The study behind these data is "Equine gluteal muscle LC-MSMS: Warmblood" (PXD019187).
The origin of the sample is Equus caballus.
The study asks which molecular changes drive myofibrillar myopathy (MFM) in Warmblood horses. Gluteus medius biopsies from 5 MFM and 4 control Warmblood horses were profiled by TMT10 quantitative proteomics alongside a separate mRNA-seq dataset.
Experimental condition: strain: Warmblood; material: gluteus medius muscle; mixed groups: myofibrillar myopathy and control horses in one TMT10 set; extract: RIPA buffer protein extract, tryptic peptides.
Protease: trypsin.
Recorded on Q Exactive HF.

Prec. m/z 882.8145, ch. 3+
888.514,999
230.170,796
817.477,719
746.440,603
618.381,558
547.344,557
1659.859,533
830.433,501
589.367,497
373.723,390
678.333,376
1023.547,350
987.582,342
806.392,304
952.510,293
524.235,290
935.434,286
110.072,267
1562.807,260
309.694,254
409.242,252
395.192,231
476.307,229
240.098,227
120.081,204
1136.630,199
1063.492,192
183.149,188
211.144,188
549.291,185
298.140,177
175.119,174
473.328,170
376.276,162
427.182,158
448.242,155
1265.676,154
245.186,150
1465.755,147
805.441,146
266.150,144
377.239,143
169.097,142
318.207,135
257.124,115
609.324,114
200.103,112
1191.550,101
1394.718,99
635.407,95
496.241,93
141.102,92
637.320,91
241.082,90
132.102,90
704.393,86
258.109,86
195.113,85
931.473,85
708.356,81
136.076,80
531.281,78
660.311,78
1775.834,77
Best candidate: [TMT6plex]-FVAAQAAVPPAEELAFTDSLITR
Chance of being right: 99%
Modified residues: a TMT 6/10/11-plex tag on the N-terminus
Theoretical neutral mass: 2645.4268 Da
Matched intensity: 66%
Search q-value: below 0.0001
Identified fragments: {"imm F": 120.081, "int PA-CO": 141.102, "int PA": 169.097, "y1": 175.119, "int PP": 195.113, "int AQ": 200.103, "intact tag": 230.170, "int PPA": 266.150, "int PAE": 298.140, "b1": 377.239, "int PPAE": 395.192, "int PAEE": 427.182, "b2": 476.307, "int PPAEE": 524.235, "b3": 547.344, "y5": 589.367, "b4": 618.381, "int PPAEEL": 637.320, "y6": 704.393, "b5": 746.440, "y7": 805.441, "b6": 817.477, "y15^2": 830.433, "b7": 888.514, "y8": 952.510, "b8": 987.582, "y9": 1023.547, "y10": 1136.630, "y11": 1265.676, "y12": 1394.718, "y13": 1465.755, "y14": 1562.807, "y15": 1659.859}